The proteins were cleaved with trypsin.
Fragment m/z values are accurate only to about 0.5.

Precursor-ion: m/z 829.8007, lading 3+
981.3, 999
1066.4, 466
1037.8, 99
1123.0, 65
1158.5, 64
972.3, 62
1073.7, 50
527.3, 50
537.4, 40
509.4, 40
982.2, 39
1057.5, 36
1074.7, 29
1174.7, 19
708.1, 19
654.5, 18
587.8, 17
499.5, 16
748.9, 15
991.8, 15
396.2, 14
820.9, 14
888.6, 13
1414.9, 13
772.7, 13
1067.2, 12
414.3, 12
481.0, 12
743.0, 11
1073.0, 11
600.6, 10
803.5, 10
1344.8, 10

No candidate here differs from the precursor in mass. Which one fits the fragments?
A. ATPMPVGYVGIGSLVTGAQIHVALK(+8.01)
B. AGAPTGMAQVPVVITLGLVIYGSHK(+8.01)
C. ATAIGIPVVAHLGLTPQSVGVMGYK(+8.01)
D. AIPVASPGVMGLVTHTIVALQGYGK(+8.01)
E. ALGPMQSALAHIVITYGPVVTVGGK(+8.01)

C (ATAIGIPVVAHLGLTPQSVGVMGYK(+8.01)).

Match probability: 99%
Peak identities: 509.4 is b6-H2O, 527.3 is b6, 537.4 is y10(2+), 972.3 is y19-H2O(2+), 981.3 is y19(2+), 1037.8 is y20(2+), 1066.4 is y21(2+), 1073.7 is y10, 1074.7 is y10 13C, 1123.0 is y22(2+), 1344.8 is y13, 1414.9 is b15